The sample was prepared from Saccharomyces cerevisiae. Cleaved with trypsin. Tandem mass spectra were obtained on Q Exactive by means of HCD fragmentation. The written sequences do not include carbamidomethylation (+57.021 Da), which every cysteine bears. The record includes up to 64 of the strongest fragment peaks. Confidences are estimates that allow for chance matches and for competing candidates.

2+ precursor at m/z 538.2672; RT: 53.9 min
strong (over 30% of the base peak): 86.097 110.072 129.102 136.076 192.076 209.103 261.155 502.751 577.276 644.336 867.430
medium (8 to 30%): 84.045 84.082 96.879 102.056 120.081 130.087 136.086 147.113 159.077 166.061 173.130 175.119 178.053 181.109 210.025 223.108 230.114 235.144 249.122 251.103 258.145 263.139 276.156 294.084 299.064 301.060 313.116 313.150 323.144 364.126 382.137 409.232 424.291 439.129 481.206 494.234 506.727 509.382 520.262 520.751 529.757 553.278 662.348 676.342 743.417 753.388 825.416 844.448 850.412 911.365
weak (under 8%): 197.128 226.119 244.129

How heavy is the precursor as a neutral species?
1074.520 Da, where the mass equals 2 times (m/z − 1.00728).

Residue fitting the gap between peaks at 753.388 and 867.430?
The gap amounts to 114.042; the matching residue is asparagine (N) at residue mass 114.043.

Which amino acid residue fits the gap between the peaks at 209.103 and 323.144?
The separation is 114.041, consistent with asparagine (N) at residue mass 114.043.

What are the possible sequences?
AHNSLQSYR
Probability: 99%
Next best: none

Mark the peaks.
175.119 → y1+ +R
553.278 → y4+ +QSY
753.388 → y6+ +SL
867.430 → y7+ +N
502.751 → y8++ +H
209.103 → b2+ +AH
323.144 → b3+ +N
850.412 → y7-NH3+
494.234 → y8-NH3++
181.109 → a2+
529.757 → precursor-NH3++
84.045 → imm(Q-NH3)
86.097 → imm(L/I)
110.072 → imm(H)
136.076 → imm(Y)

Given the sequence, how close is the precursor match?
The calculated m/z equals 538.2676; accordingly, the error equals -0.8 ppm.

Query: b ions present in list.
b2 and b3.

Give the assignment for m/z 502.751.
m/z: 502.751 | Ion: y8++ | Description: the last 8 residues (HNSLQSYR), charge 2+